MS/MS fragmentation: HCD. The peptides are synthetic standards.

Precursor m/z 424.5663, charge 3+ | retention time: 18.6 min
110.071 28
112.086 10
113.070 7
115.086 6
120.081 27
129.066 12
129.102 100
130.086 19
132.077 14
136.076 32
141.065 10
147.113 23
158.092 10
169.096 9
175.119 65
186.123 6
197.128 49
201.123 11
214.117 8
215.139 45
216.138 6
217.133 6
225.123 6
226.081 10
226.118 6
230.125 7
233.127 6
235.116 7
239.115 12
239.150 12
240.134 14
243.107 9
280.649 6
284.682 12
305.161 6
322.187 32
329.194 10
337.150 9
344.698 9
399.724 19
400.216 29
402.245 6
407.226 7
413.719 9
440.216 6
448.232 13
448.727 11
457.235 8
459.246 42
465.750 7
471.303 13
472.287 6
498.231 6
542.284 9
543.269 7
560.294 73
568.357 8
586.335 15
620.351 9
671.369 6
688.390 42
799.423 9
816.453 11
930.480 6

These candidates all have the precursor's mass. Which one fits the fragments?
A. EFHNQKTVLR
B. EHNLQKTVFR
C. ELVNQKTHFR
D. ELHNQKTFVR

Result: C, ELVNQKTHFR. Totals of matched b and y ions: 1 for A, 2 for B, 12 for C and 1 for D.

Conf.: firm, 99%
Identified fragments:
| m/z | ion |
|---|---|
| 175.119 | y1 |
| 322.187 | y2 |
| 459.246 | y3 |
| 230.125 | y3^2 |
| 560.294 | y4 |
| 280.649 | y4^2 |
| 688.390 | y5 |
| 344.698 | y5^2 |
| 816.453 | y6 |
| 930.480 | y7 |
| 465.750 | y7^2 |
| 407.226 | b7^2 |
| 158.092 | y1-NH3 |
| 305.161 | y2-NH3 |
| 542.284 | y4-H2O |
| 543.269 | y4-NH3 |
| 671.369 | y5-NH3 |
| 799.423 | y6-NH3 |
| 399.724 | y6-H2O^2 |
| 400.216 | y6-NH3^2 |
| 457.235 | y7-NH3^2 |
| 225.123 | b2-H2O |
| 215.139 | a2 |
| 186.123 | int(VN-CO) |
| 214.117 | int(VN) |
| 239.115 | int(TH) |
| 243.107 | int(NQ) |
| 110.071 | H immonium |
| 112.086 | R-NH3 immonium |
| 120.081 | F immonium |